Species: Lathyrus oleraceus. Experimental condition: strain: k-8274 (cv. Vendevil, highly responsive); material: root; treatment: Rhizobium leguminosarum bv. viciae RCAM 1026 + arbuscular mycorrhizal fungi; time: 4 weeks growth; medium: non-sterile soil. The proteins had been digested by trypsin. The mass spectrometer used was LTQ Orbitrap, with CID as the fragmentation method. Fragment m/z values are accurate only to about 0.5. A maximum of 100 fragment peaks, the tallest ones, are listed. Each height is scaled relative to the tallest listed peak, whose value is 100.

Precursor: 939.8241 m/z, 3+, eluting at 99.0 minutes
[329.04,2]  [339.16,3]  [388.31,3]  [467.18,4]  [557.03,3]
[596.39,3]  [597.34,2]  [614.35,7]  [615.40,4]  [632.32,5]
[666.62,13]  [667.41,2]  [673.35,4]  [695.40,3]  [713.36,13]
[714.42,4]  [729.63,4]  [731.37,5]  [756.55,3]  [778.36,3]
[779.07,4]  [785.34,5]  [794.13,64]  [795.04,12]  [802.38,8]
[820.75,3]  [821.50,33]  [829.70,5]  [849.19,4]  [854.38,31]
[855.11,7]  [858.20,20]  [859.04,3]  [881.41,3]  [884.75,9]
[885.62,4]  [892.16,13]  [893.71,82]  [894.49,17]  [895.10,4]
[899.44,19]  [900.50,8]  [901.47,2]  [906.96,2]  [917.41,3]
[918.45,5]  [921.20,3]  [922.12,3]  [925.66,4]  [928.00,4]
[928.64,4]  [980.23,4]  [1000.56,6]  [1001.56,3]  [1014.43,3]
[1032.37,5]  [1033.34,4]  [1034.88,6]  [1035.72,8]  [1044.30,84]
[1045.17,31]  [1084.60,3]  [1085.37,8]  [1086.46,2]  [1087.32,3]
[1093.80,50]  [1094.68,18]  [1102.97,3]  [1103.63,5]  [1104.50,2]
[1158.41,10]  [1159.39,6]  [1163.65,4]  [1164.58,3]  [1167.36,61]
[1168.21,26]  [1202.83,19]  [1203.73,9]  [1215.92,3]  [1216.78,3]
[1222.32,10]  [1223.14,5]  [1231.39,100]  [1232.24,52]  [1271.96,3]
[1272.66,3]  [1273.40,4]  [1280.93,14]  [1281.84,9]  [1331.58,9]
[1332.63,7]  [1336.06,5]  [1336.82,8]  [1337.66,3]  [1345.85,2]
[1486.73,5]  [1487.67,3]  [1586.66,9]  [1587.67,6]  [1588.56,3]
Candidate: GSLVGAFVWDAKPSAPAYTPEREIQK (0.99)
Mods: none
Elemental formula: C129H197N33O38
Theoretical neutral mass: 2816.4497 Da
Precursor mass error: +0.3 ppm
Intensity explained: 66%
Marked peaks: 1231.39: b12 or y22 2+, 1044.30: y18 2+, 893.71: y16 2+, 794.13: y14 2+, 1167.36: y20 2+, 1093.80: y19 2+, 821.50: y22 3+, 854.38: y23 3+, 858.20: y15 2+, 899.44: y7, 1202.83: y21 2+, 1280.93: y23 2+, 666.62: y11 2+, 713.36: b8-H2O, 1158.41: y20-H2O 2+ or y20-NH3 2+, 1222.32: y22-H2O 2+ or y22-NH3 2+, 1586.66: y14, 1331.58: y11, 884.75: y16-H2O 2+ or y16-NH3 2+, 802.38: y6, 900.50: y7 M+1, 1332.63: y11 M+1, 1587.67: y14 M+1, 1000.56: y8, 1032.37: b10, 731.37: b8, 632.32: b7, 1103.63: b11, 1486.73: b15, 1336.06: b25 2+, 714.42: b8-H2O M+1, 673.35: y5, 467.18: b6-H2O, 1033.34: b10 M+1, 917.41: b9, 1487.67: b15 M+1, 1014.43: b10-H2O, 1001.56: y8 M+1, 339.16: b4-H2O, 881.41: y7-H2O, 1104.50: b11 M+1